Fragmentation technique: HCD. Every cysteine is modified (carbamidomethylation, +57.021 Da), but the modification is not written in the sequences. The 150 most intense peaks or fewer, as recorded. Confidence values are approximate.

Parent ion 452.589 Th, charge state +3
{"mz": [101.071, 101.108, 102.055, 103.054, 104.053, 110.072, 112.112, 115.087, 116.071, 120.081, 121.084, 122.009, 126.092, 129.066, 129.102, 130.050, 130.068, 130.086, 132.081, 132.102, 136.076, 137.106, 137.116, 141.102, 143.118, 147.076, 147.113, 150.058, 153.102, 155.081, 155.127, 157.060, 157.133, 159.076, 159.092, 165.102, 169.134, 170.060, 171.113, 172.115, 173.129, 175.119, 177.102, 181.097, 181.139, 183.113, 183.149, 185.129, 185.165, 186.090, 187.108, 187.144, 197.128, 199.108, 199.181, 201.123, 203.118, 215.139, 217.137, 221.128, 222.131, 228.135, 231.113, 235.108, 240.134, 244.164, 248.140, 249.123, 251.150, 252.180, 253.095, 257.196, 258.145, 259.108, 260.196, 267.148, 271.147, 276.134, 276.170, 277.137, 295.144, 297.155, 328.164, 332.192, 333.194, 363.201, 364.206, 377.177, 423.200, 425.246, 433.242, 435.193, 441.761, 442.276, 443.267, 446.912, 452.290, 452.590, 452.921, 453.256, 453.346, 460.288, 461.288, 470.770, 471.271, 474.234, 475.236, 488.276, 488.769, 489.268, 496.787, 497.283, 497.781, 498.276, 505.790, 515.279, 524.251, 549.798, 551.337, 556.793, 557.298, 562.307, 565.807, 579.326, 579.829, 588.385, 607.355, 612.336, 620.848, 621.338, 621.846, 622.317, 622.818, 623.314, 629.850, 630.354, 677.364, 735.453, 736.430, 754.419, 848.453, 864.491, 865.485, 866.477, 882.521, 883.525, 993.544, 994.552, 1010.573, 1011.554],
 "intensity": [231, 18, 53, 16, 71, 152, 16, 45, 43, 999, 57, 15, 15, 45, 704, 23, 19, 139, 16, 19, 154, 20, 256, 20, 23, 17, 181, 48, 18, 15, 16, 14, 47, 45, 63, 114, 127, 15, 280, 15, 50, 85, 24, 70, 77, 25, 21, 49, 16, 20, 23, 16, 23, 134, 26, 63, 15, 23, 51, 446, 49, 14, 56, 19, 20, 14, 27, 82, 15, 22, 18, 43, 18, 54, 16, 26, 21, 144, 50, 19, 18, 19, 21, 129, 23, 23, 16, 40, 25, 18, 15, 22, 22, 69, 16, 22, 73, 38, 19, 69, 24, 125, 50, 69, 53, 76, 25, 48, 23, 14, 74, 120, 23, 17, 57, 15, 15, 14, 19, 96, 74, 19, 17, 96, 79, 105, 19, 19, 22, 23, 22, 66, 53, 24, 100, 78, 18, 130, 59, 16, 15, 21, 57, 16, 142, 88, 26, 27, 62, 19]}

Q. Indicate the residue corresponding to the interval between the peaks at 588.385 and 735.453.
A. With a residue mass of 147.068, phenylalanine (F) matches the gap of 147.068.

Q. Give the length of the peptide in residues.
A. Residue count: 11.

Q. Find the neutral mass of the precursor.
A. The expression (m/z − 1.00728) × 3 evaluates to 1354.745 Da.

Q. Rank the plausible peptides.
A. {"PTFQFFKKGQK": "99%"}

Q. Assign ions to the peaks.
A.
101.07 imm Q
101.11 imm K
120.08 imm F
121.08 imm F iso1
129.10 y1-H2O
130.09 y1-NH3
147.11 y1
171.11 a2
172.12 a2 iso1
181.10 b2-H2O
199.11 b2
258.15 y2-NH3
328.16 b3-H2O
332.19 y3
333.19 y3 iso1
423.20 int FQF
433.24 y7-NH3++
441.76 y7++
442.28 y4-H2O
443.27 y4-NH3
446.91 prec-NH3+++
460.29 y4
461.29 int FKKG
474.23 b4
475.24 b4 iso1
497.28 y8-NH3++
497.78 y8-NH3++ iso1
505.79 y8++
524.25 int TFQF
551.34 int FFKK
579.33 y9++
579.83 y9++ iso1
588.39 y5
620.85 y10-H2O++
621.34 y10-NH3++
621.85 y10-NH3++ iso1
629.85 y10++
630.35 y10++ iso1
735.45 y6
865.49 y7-NH3
882.52 y7
883.53 y7 iso1
993.54 y8-NH3
994.55 y8-NH3 iso1
1010.57 y8

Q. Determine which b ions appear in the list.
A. b2 and b4.